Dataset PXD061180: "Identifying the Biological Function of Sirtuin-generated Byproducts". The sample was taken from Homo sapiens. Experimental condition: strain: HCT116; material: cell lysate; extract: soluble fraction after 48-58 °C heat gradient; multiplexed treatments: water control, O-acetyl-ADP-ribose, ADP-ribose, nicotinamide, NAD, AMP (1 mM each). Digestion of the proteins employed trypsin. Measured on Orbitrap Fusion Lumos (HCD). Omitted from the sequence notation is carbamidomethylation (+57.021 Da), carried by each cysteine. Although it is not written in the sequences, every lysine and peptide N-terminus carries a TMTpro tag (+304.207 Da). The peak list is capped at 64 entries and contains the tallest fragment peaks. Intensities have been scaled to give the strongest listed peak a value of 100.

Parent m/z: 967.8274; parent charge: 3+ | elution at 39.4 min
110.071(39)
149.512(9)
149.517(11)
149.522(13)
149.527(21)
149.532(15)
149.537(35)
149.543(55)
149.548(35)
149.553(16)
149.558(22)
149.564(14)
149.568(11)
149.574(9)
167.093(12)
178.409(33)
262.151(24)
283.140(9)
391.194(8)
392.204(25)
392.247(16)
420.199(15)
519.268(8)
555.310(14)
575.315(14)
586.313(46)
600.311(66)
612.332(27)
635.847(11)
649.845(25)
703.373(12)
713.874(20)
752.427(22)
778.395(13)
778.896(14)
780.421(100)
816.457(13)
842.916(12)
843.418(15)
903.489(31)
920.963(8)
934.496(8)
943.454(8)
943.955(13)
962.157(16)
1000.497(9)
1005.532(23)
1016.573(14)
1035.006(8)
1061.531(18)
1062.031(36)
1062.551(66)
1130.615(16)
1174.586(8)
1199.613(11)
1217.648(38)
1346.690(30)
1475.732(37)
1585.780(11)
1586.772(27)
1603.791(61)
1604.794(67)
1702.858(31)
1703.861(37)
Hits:
- SYGPAPGAGHVQEESNLSLQALESR, very high
Mods: only the fixed ones
Chemical formula: C118[13C]7H198N34[15N]2O43
Error: +0.5 ppm
Bond coverage: 20 of 24
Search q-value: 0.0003
From protein: Aminoacyl tRNA synthase complex-interacting multifunctional protein 2 (AIMP2, Q13155)
Taxon: Homo sapiens
Measured neutral mass: 2900.460 Da
Order not fixed by the main ion series: P4-A5, P6-G7, A21-L22, S24-R25
Peaks accounted for: 110.07 (imm H), 262.15 (y(2)), 283.14 (PGAG internal), 391.19 (y(3)), 392.25 (b(1)), 420.20 (PGAGH internal), 519.27 (PGAGHV internal), 555.31 (b(2)), 575.32 (y(5)), 600.31 (b(10)^2), 612.33 (b(3)), 649.85 (b(11)^2), 703.37 (y(6)), 713.87 (b(12)^2), 752.43 (a(5)), 778.40 (b(13)^2), 778.90 (b(13)^2 M+1), 780.42 (b(5)), 816.46 (y(7)), 842.92 (b(14)^2), 843.42 (y(15)-NH3^2), 903.49 (y(8)), 934.50 (b(7)), 943.45 (b(16)^2), 943.96 (b(16)^2 M+1), 962.16 (parent-NH3^3), 1005.53 (b(8)), 1016.57 (y(9)), 1035.01 (b(18)-NH3^2), 1061.53 (y(20)^2), 1062.03 (y(20)^2 M+1), 1062.55 (b(9)), 1130.62 (y(10)), 1199.61 (b(10)), 1217.65 (y(11)), 1346.69 (y(12)), 1475.73 (y(13)), 1585.78 (y(14)-H2O), 1586.77 (y(14)-NH3), 1603.79 (y(14)), 1604.79 (y(14) M+1), 1702.86 (y(15)), 1703.86 (y(15) M+1)